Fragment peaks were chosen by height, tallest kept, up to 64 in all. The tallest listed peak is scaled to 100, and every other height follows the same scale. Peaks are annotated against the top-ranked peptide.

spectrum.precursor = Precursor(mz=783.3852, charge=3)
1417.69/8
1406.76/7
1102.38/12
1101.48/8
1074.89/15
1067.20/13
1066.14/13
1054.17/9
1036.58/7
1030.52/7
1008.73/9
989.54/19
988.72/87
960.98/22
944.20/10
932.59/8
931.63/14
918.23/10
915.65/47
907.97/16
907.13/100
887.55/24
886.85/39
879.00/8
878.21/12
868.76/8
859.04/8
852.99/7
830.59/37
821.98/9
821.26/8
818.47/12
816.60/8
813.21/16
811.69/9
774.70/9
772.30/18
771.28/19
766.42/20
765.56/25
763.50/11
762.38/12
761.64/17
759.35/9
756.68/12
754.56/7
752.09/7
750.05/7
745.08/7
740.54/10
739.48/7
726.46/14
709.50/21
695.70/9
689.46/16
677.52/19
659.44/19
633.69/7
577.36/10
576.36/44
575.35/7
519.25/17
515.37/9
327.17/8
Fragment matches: y5 at 519.25 | y6 at 576.36 | y7 at 689.46 | y8 at 818.47 | y9 at 931.63 | y10 at 1030.52 | y19^2+ at 1074.89 | y20^3+ at 754.56 | b12 at 1417.69 | b12^2+ at 709.50 | b14^2+ at 830.59 | b15^2+ at 886.85 | b16^2+ at 915.65 | b17^2+ at 944.20 | b18^2+ at 1008.73 | b20^2+ at 1101.48 | b6-H2O at 759.35 | b15-H2O^2+ at 878.21 | y6 M+1 at 577.36 | y9 M+1 at 932.59
Peptide call: SIEYFHPETDVVIELGGEDAK
Confidence: very strong
Also possible: none in contention
Modifications: none
Elemental formula: C105H158N24O37
Share of listed intensity explained: 34%
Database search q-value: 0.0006
Residues the ladder does not order: E3-V11, D19-A20

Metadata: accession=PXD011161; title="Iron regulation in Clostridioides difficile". Sample from Clostridioides difficile 050-P50-2011. Recorded for this sample: material: cells (cytoplasmic proteome); genotype: wild type; treatment: low iron; dose: 0.2 µM iron; time: exponential growth phase; medium: Clostridium difficile minimal medium (CDMM). Proteolysis was carried out with trypsin. Spectra were recorded on LTQ Orbitrap Elite using CID fragmentation. Fragment tolerance: 0.5 m/z.